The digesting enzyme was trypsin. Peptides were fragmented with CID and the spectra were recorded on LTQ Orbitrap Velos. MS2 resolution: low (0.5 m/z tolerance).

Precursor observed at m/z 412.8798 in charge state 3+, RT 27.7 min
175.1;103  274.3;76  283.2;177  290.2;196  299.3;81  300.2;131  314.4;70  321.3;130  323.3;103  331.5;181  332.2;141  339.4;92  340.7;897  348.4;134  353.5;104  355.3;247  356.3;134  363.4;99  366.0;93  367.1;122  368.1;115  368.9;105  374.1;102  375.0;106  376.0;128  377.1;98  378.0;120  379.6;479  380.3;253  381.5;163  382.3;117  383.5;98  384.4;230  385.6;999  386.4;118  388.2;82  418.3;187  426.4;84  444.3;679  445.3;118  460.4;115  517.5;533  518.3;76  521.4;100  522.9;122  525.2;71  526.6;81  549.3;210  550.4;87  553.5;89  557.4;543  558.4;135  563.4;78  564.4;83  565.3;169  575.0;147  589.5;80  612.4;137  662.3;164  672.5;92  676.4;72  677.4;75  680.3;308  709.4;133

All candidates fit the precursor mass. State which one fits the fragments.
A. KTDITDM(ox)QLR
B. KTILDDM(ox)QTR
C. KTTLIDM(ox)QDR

Answer: C (KTTLIDM(ox)QDR). Counting the matched b and y ions gives 3 for A, 1 for B and 11 for C.

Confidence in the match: 0.99
Peak annotations: {"y5^2": 340.7, "b4": 444.3, "b5": 557.4, "y5": 680.3, "y2": 290.2, "y3": 418.3, "y4": 565.3, "b5 13C": 558.4, "b4 13C": 445.3, "y1": 175.1, "b6": 672.5}